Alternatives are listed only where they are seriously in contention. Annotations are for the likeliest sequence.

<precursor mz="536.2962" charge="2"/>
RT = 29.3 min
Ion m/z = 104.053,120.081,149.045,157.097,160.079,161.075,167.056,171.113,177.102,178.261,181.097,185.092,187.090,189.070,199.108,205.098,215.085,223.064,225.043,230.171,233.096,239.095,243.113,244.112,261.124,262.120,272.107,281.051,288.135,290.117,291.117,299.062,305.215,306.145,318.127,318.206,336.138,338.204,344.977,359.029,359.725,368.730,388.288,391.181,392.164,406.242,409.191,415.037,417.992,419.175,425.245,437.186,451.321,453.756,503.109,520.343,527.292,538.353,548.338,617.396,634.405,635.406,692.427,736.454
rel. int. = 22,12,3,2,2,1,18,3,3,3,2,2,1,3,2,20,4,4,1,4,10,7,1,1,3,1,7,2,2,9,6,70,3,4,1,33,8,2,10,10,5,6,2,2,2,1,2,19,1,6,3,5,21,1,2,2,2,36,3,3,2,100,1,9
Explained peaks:
m/z 451.321: y_1 +K[TMTpro]
m/z 538.353: y_2 +S
m/z 635.406: y_3 +P
m/z 736.454: y_4 +T
m/z 368.730: y_4(2+)
m/z 205.098: b_2 +FG
m/z 336.138: b_3 +M
m/z 437.186: b_4 +T
m/z 520.343: y_2-H2O
m/z 617.396: y_3-H2O
m/z 359.725: y_4-H2O(2+)
m/z 425.245: y_5-H2O(2+)
m/z 453.756: y_6-H2O(2+)
m/z 318.127: b_3-H2O
m/z 419.175: b_4-H2O
m/z 177.102: a_2
m/z 409.191: a_4
m/z 527.292: parent-H2O(2+)
m/z 157.097: internal PS-CO
m/z 161.075: internal GM-CO
m/z 171.113: internal TP-CO
m/z 181.097: internal TP-H2O
m/z 185.092: internal PS
m/z 189.070: internal GM
m/z 199.108: internal TP
m/z 215.085: internal MT-H2O
m/z 233.096: internal MT
m/z 272.107: internal GMT-H2O
m/z 290.117: internal GMT
m/z 104.053: Imm-M
m/z 120.081: Imm-F
m/z 305.215: tag ion
Top candidate: FGMTPSK[TMTpro] (confident)
Precursor error: +2.2 ppm
Backbone bonds with an ion: 5 of 6
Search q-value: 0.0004
From protein: Transitional endoplasmic reticulum ATPase (Vcp, Q01853)
Protein positions: 506-512
Measured neutral mass: 1070.578 Da
Residues whose order the peaks leave open: F1-G2

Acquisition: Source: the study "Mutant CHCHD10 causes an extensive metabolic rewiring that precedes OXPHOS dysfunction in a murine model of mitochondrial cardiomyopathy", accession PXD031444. The sample material stems from Mus musculus. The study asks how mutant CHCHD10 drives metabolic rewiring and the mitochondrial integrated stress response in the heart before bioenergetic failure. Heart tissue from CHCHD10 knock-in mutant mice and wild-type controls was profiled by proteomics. Sample details: material: heart. Protease: trypsin. Data were collected with HCD fragmentation on Orbitrap Fusion Lumos.